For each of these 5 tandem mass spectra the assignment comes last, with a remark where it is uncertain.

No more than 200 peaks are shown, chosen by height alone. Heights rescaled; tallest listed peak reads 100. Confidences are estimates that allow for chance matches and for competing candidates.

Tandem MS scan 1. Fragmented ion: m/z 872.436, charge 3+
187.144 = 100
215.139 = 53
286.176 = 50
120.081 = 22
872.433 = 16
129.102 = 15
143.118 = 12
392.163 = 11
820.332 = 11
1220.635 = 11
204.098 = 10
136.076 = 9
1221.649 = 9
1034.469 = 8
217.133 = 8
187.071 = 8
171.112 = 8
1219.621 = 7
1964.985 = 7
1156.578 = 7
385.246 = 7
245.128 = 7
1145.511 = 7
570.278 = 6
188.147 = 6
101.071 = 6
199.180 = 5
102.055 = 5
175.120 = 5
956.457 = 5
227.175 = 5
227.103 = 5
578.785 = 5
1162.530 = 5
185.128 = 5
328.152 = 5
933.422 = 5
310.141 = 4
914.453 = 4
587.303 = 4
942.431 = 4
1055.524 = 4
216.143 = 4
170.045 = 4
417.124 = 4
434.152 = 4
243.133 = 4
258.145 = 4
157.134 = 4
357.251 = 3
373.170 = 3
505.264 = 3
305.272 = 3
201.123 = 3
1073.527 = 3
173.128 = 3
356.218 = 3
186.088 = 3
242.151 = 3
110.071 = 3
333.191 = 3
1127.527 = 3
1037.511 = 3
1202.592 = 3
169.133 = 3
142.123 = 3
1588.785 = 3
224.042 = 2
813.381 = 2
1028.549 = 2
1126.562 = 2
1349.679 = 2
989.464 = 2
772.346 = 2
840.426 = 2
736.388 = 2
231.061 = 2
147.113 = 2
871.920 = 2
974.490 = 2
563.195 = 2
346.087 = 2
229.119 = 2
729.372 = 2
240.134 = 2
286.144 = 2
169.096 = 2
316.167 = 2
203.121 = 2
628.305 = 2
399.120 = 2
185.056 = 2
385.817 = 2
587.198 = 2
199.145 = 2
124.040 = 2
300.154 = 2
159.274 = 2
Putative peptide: TIAVSDPETIELAIQTLKEEN[+0.9840]DNA
Chance of being right: 0.95
Modified residues: deamidation on N21
Calculated monoisotopic mass: 2614.2861 Da
Protein: Malonyl CoA-acyl carrier protein transacylase (fabD, P71019)
Peak assignments:
101.071 imm Q
102.055 imm E
143.118 int. AV-CO
157.134 int. IA-CO
171.112 int. AV
185.128 int. IA
186.088 y2-H2O
187.071 y2-NH3
187.144 a2
188.147 a2 isotope
204.098 y2
215.139 b2
216.143 b2 isotope
227.103 int. PE
231.061 int. N[+0.9840]D
240.134 int. KE-H2O
242.151 int. IQ
243.133 int. IE
258.145 int. KE
286.176 b3
310.141 int. PET-H2O
328.152 int. PET
356.218 int. IEL
357.251 a4
373.170 int. AVSD
385.246 b4
417.124 y4-NH3
434.152 y4
563.195 y5
570.278 int. PETIE
587.303 b6
820.332 y7
872.433 parent^3
914.453 b9
933.422 y8
1034.469 y9
1145.511 y10-NH3
1156.578 b11
1162.530 y10
1588.785 y14

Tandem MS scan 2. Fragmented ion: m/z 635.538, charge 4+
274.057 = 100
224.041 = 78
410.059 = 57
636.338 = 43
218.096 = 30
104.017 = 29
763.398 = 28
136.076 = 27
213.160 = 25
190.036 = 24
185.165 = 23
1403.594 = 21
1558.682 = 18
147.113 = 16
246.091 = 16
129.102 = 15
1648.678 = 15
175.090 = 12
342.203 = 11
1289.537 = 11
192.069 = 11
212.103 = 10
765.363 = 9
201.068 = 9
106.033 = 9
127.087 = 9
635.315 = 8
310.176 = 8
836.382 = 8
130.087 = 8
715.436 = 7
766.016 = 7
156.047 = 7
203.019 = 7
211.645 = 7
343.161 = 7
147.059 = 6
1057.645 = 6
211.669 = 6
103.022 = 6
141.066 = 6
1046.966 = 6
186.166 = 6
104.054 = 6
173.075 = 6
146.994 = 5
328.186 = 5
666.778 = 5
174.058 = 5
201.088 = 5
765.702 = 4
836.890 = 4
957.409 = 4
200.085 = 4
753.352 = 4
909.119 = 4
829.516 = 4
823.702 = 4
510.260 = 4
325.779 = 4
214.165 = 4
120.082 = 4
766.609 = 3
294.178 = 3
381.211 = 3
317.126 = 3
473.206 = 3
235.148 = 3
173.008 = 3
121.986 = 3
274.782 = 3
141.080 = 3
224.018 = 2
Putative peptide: AC[+71.0371]AMSGYLLGVNPFDQPGVEAYK, carrying a calcium ion in place of two protons (+37.947 Da) at an undetermined site
Chance of being right: 0.40
Not ruled out: something else (prob. 0.60)
Peak assignments:
104.054 imm M
120.082 imm F
129.102 y1-H2O
130.087 y1-NH3
136.076 imm Y
147.113 y1
218.096 a2
246.091 b2
310.176 y2
317.126 b3
381.211 y3
510.260 y4
763.398 y7
836.382 y15^2
836.890 y15^2 isotope
1558.682 y14
1648.678 b15

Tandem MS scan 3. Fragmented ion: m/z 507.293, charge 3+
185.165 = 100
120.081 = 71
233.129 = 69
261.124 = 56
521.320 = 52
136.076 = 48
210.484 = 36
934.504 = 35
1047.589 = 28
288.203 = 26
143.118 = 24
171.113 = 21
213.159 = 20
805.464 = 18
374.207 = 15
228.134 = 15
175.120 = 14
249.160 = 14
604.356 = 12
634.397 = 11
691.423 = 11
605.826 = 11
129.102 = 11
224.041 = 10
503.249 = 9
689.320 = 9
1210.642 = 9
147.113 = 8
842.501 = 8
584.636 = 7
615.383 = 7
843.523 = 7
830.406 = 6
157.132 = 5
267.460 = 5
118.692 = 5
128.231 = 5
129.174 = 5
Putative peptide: VLPYLENGIGFR[+14.0157]K
Chance of being right: 0.85
Not ruled out: something else (prob. 0.15)
Modified residues: methylation on R12
Calculated monoisotopic mass: 1518.8558 Da
Protein: DNA-directed RNA polymerase subunit beta (rpoB, P37870)
Peak assignments:
120.081 imm F
129.102 y1-H2O
136.076 imm Y
143.118 int. GI-CO
147.113 y1
171.113 int. GI
185.165 a2
213.159 b2
228.134 int. GIG
233.129 int. PY-CO
261.124 int. PY
374.207 int. LPY
503.249 int. PYLE
521.320 y4
605.826 y10^2
634.397 y5
691.423 y6
805.464 y7
934.504 y8
1047.589 y9
1210.642 y10

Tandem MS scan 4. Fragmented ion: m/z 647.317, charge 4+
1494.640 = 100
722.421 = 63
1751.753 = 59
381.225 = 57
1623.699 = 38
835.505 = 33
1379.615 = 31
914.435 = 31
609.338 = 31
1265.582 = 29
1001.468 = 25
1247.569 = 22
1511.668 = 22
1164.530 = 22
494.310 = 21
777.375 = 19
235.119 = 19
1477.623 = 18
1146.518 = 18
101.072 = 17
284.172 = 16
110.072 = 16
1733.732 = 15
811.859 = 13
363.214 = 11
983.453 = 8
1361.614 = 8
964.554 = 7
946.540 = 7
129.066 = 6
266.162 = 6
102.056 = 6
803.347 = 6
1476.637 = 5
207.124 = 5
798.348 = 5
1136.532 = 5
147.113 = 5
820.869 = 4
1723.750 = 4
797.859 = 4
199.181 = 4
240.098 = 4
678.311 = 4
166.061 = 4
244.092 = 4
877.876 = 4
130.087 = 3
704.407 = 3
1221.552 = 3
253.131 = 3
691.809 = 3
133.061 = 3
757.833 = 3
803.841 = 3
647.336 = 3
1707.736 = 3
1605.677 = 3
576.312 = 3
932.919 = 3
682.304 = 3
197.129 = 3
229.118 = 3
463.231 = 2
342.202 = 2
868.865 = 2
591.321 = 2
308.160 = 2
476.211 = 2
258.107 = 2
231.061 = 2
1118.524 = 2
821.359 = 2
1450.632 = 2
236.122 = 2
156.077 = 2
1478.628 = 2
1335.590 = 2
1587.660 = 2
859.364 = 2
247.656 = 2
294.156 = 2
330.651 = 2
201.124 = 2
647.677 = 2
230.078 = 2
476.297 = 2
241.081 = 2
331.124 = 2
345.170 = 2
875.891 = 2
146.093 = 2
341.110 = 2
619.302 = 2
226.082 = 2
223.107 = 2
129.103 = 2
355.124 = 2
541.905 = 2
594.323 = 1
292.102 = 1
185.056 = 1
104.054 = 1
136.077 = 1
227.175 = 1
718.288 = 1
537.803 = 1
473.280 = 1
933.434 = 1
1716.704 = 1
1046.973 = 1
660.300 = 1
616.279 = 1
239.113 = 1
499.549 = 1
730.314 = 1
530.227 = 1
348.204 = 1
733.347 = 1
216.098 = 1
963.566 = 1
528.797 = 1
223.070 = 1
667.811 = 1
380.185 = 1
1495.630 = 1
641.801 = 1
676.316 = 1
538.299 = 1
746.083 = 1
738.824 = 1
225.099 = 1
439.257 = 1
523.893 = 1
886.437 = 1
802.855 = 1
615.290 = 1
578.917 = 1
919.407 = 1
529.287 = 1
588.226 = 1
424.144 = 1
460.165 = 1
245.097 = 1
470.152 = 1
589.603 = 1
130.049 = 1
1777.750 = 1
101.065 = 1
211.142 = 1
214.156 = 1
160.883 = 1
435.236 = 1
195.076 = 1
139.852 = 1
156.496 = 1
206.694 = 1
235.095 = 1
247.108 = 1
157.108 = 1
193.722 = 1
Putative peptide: RGMMTTVHSYTNDQQ[+0.9840]ILDLPHK
Chance of being right: 0.90
Not ruled out: RGMMTTVHSYTNDQQILDLPHK selected as M+1 (prob. 0.05)
Modified residues: deamidation on Q15
Calculated monoisotopic mass: 2585.2366 Da
Protein: Glyceraldehyde-3-phosphate dehydrogenase 1 (gapA, P09124)
Peak assignments, taking the likeliest candidate:
101.072 imm Q
104.054 imm M
110.072 imm H
129.103 y1-H2O
130.087 y1-NH3
136.077 imm Y
147.113 y1
199.181 int. IL-CO
201.124 int. TV
207.124 int. PH-CO
211.142 int. LP
216.098 int. TN
225.099 int. HS
227.175 int. IL
229.118 int. LD
230.078 int. ND
235.119 int. PH
236.122 int. PH isotope
244.092 int. DQ
245.097 int. DQ isotope
247.656 y4^2
258.107 int. QQ[+0.9840]
266.162 y2-H2O
284.172 y2
330.651 b6-H2O^2
331.124 int. TND
342.202 int. ILD
345.170 b3
348.204 int. LPH
363.214 y3-H2O
380.185 b7-H2O^2
381.225 y3
439.257 int. LDLP
463.231 int. DLPH
476.211 b4
476.297 y4-H2O
494.310 y4
537.803 y9-H2O^2
591.321 y5-H2O
609.338 y5
660.300 b6-H2O
678.311 b6
704.407 y6-H2O
722.421 y6
738.824 b13-H2O^2
777.375 b7
802.855 b14-H2O^2
803.347 b14-NH3^2
803.841 b14-NH3^2 isotope
811.859 b14^2
835.505 y7
886.437 a8
914.435 b8
932.919 b16^2
946.540 y8-H2O
964.554 y8
983.453 b9-H2O
1001.468 b9
1046.973 b18^2
1136.532 a10
1146.518 b10-H2O
1164.530 b10
1247.569 b11-H2O
1265.582 b11
1361.614 b12-H2O
1379.615 b12
1476.637 b13-H2O
1477.623 b13-NH3
1478.628 b13-NH3 isotope
1494.640 b13
1605.677 b14-NH3
1723.750 a15
1733.732 b15-H2O
1751.753 b15

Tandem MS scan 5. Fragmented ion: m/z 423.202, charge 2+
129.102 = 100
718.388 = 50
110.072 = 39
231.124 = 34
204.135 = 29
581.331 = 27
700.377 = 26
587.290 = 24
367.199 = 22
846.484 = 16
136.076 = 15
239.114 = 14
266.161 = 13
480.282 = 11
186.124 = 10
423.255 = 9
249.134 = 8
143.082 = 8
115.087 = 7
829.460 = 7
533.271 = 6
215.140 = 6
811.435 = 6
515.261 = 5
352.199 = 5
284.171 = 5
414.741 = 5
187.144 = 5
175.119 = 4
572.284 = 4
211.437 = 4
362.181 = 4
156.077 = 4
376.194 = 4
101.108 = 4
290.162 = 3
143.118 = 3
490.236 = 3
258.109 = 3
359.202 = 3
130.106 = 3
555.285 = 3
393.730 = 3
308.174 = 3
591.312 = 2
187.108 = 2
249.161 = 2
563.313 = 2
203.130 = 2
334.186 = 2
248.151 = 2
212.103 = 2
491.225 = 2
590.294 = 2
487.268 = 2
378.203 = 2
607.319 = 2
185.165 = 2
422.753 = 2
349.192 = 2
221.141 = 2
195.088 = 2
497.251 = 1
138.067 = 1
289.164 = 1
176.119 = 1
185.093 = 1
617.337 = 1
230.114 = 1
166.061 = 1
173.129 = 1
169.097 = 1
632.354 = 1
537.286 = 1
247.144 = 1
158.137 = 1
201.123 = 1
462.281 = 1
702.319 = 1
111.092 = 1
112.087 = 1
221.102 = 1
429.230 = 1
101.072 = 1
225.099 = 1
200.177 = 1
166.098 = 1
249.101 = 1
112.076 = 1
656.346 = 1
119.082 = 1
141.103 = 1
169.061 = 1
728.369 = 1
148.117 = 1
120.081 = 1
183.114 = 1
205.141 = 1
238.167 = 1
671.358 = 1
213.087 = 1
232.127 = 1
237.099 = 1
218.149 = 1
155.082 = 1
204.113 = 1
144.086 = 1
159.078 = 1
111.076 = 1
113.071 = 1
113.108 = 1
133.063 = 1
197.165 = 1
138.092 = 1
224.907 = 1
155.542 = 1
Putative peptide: AADPNSGGR selected as M+1
Chance of being right: 0.80
Not ruled out: something else (prob. 0.20)
Peak assignments:
112.087 imm R-NH3
115.087 a2
143.082 b2
144.086 b2 isotope
175.119 y1
230.114 a3
258.109 b3
289.164 y3
376.194 y4
490.236 y5
587.290 y6
702.319 y7

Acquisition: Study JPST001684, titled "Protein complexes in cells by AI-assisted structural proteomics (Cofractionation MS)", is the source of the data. The biological source of the sample is Bacillus subtilis subsp. subtilis str. 168. The peptides result from digestion with trypsin. The experiment used Q Exactive as its mass spectrometer.